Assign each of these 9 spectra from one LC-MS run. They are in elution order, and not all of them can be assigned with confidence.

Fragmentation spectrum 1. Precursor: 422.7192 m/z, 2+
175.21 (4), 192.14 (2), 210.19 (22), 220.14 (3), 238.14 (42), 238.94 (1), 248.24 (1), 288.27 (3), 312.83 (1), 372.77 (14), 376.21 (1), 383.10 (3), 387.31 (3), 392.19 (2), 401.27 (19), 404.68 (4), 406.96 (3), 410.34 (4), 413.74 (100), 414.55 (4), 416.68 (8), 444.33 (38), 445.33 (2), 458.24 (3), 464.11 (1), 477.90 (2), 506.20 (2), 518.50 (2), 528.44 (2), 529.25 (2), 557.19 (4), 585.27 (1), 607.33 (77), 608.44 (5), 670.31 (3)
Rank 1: none found

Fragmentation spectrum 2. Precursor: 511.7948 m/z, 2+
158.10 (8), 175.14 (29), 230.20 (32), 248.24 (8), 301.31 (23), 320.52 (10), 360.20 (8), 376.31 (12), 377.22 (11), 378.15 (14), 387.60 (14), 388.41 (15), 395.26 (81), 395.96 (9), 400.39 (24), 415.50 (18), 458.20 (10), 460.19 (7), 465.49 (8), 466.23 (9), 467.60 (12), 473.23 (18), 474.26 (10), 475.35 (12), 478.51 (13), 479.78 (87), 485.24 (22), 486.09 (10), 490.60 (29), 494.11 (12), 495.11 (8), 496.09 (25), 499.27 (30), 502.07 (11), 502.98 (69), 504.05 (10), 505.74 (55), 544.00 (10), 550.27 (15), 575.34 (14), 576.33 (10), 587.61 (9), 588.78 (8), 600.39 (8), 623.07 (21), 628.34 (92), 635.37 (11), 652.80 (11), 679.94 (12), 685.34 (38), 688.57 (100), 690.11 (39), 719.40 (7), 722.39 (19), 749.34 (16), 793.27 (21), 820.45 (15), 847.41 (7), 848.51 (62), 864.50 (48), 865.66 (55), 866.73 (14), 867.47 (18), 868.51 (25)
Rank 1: [TMT6plex]-AVVEGYR
Probability correct: 0.85
Next best: something else (0.15)
Annotated peaks:
628.34	b(4)+
395.26	y(3)+
502.98	precursor-H2O++
848.51	b(6)+
685.34	b(5)+
499.27	b(3)+
175.14	y(1)+
400.39	b(2)+
301.31	b(1)+
722.39	y(6)+
378.15	y(3)-NH3+
158.10	y(1)-NH3+
600.39	a(4)+

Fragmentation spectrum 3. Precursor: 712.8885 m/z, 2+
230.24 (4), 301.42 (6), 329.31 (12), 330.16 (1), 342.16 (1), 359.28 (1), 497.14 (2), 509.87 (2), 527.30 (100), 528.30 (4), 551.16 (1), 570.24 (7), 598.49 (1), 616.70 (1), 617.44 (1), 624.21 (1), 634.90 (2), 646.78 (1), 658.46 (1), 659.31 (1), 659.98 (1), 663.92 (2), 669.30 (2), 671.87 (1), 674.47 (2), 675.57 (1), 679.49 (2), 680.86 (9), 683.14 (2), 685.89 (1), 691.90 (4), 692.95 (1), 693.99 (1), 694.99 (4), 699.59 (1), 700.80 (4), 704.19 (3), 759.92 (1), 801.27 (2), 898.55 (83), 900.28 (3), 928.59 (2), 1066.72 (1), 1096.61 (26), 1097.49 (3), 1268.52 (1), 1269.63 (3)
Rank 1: [TMT6plex]-VPATAGGDPAPSR
Probability correct: 0.90
Annotated peaks:
527.30	y(5)+
898.55	b(8)+
1096.61	y(12)+
329.31	b(1)+
570.24	a(4)+
301.42	a(1)+
528.30	y(5)+ isotope
704.19	precursor-H2O++
1097.49	y(12)+ isotope
497.14	b(3)+

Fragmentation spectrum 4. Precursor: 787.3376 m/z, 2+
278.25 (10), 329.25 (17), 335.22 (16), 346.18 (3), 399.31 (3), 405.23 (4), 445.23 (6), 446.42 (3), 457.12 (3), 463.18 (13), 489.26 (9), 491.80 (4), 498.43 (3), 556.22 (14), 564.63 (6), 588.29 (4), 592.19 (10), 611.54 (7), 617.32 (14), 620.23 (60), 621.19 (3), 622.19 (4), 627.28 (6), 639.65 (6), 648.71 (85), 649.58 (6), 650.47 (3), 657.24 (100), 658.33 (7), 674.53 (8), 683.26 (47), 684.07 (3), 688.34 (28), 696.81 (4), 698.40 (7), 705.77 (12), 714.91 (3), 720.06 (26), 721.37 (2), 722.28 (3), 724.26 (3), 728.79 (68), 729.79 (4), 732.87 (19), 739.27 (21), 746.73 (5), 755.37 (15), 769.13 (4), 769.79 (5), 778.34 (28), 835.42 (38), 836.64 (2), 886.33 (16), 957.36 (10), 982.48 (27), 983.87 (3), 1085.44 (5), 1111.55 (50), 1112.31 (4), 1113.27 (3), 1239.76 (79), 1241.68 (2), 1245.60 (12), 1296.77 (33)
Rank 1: [TMT6plex]-VC[Carbamidomethyl]QAM[Oxidation]M[Oxidation]EQGC[Carbamidomethyl]V
Probability correct: 0.99
Annotated peaks:
1239.76	b(8)+
1111.55	b(7)+
835.42	b(5)+
1296.77	b(9)+
778.34	precursor-H2O++
688.34	b(4)+
982.48	b(6)+
739.27	y(6)+
329.25	b(1)+
886.33	y(7)+
335.22	y(3)+
617.32	b(3)+
463.18	y(4)+
1245.60	y(10)+
278.25	y(2)+
957.36	y(8)+
592.19	y(5)+
489.26	b(2)+
445.23	y(4)-H2O+
1085.44	y(9)+
722.28	y(6)-NH3+
721.37	y(6)-H2O+

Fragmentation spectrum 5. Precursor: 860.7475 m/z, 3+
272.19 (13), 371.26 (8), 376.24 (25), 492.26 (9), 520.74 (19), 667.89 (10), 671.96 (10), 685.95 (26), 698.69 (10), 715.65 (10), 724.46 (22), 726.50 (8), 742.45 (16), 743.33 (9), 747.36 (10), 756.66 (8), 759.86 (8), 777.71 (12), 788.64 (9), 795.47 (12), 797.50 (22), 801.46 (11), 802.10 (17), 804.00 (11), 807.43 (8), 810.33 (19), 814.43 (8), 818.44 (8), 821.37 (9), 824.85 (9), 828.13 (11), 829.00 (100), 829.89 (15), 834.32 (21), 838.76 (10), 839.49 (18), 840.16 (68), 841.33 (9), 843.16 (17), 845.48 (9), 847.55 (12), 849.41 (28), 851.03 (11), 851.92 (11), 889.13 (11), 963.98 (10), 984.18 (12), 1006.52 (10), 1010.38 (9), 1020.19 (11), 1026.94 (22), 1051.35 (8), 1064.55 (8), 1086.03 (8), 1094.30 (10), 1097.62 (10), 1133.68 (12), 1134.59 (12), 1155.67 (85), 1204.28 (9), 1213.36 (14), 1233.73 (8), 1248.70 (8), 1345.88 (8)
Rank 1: [TMT6plex]-WTGTAC[Carbamidomethyl]VQNPQFSMNSGNVPR
Probability correct: 0.40
Next best: something else (0.60)
Annotated peaks:
829.00	y(15)-H2O++
724.46	y(13)++
810.33	b(12)++
272.19	y(2)+
1133.68	b(8)+
801.46	b(12)-H2O++
1020.19	b(16)++
788.64	y(14)++
726.50	y(7)-NH3+
371.26	y(3)+

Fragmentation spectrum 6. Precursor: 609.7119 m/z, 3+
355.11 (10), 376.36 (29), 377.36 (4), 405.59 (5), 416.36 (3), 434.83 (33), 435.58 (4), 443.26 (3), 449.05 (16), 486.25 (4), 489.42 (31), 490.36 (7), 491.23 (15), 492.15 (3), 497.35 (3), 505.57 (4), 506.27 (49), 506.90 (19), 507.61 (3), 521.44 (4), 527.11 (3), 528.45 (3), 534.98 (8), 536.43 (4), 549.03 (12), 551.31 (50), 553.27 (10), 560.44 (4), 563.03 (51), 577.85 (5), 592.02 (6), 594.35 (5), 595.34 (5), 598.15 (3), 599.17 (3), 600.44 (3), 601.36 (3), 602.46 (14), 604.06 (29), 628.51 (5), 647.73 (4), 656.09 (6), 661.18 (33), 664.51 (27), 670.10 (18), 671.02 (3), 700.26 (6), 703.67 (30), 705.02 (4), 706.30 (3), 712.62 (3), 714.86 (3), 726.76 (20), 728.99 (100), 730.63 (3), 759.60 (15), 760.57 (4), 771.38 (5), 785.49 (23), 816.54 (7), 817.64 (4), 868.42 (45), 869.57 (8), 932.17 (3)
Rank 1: [TMT6plex]-TAILMHDITLLK[TMT6plex]
Probability correct: 0.85
Next best: something else (0.15)
Annotated peaks:
563.03	b(8)++
506.27	b(7)++
661.18	b(10)-H2O++
489.42	y(2)+
703.67	y(4)+
604.06	precursor-H2O+++
376.36	y(1)+
726.76	b(11)++
670.10	b(10)++
449.05	b(6)++
759.60	b(5)+
602.46	y(3)+
534.98	y(7)++
816.54	y(5)+
490.36	y(2)+ isotope
628.51	b(4)+
377.36	y(1)+ isotope
760.57	b(5)+ isotope
817.64	y(5)+ isotope

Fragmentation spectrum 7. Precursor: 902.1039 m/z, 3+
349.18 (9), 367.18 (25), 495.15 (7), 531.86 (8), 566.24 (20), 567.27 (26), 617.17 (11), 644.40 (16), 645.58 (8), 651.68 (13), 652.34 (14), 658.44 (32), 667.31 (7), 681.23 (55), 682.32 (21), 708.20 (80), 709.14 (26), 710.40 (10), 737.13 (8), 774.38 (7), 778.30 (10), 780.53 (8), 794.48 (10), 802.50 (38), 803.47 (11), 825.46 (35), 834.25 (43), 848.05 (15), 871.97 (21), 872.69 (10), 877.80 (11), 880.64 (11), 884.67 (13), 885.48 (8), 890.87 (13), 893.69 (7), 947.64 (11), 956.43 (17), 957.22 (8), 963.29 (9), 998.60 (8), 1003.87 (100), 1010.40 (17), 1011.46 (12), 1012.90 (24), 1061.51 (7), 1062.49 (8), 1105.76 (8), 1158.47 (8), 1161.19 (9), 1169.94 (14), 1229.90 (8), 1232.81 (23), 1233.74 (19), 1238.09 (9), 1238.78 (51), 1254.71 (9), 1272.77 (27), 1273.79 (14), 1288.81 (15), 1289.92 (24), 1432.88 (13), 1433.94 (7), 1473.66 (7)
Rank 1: no confident match

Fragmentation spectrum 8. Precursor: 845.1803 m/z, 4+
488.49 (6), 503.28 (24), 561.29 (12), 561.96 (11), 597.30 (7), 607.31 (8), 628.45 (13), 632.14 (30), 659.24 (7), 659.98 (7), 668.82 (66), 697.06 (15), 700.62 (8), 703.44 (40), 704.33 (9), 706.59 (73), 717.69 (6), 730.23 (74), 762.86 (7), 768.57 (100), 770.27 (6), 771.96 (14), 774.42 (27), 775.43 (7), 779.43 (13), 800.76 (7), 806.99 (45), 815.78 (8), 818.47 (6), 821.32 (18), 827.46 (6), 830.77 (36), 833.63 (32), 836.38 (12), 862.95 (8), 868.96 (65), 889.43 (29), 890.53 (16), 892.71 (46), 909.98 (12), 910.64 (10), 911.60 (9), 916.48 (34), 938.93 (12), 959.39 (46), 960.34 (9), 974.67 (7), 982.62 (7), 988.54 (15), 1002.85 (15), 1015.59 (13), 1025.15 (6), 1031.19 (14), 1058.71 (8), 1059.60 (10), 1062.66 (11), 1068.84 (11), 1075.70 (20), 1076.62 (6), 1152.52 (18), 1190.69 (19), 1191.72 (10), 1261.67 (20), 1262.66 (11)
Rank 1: [TMT6plex]-YTLELSTRPDHYLGQLADWDAAESQLR
Probability correct: 0.99
Annotated peaks:
768.57	b(18)+++
730.23	b(17)+++
706.59	b(16)+++
668.82	b(15)+++
868.96	b(20)+++
892.71	b(21)+++
959.39	b(23)+++
703.44	y(6)+
830.77	b(19)+++
916.48	b(22)+++
632.14	y(5)+
889.43	y(8)+
774.42	y(7)+
503.28	y(4)+
1261.67	y(11)+
1075.70	y(9)+
1190.69	y(10)+
1152.52	b(18)++
890.53	y(8)+ isotope
1002.85	b(15)++
1031.19	b(25)+++
938.93	b(14)++
1068.84	b(26)+++
1262.66	y(11)+ isotope
1191.72	y(10)+ isotope
704.33	y(6)+ isotope
607.31	b(3)+
775.43	y(7)+ isotope
597.30	b(8)++
1076.62	y(9)+ isotope

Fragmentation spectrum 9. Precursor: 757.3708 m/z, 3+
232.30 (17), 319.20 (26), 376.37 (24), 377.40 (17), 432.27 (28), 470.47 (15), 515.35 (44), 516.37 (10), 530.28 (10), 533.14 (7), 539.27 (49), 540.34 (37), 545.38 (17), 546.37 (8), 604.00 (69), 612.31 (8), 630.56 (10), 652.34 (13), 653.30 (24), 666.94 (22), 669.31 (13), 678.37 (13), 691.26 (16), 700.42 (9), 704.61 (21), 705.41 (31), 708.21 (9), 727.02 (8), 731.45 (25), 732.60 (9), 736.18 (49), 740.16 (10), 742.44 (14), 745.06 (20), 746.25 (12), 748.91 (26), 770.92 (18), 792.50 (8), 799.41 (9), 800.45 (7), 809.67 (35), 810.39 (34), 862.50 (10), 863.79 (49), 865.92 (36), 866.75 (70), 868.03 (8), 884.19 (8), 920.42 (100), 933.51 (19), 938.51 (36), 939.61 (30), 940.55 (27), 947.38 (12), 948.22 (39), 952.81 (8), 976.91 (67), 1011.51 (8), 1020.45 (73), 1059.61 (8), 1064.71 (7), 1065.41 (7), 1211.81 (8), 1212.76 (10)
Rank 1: [TMT6plex]-DAVPDM[Oxidation]GQFMAMWLISGR
Probability correct: 0.90
Annotated peaks:
920.42	b(14)++
1020.45	b(16)++
604.00	b(9)++
976.91	b(15)++
863.79	b(13)++
515.35	b(3)+
432.27	y(4)+
319.20	y(3)+
731.45	y(6)+
933.51	y(8)+
545.38	y(5)+
232.30	y(2)+
669.31	b(10)++
516.37	b(3)+ isotope
862.50	y(7)+
732.60	y(6)+ isotope
546.37	y(5)+ isotope
612.31	b(4)+
1059.61	b(8)+
1211.81	y(10)+
533.14	y(9)++
1064.71	y(9)+

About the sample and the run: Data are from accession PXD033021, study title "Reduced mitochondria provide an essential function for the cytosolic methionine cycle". Organism(s): Paratrimastix pyriformis. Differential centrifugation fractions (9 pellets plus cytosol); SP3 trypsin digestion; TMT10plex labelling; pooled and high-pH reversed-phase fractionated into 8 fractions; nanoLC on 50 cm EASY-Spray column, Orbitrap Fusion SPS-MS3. Protease used: trypsin. How were the spectra acquired? On Orbitrap Fusion, using CID. MS2 resolution: low (0.5 m/z tolerance).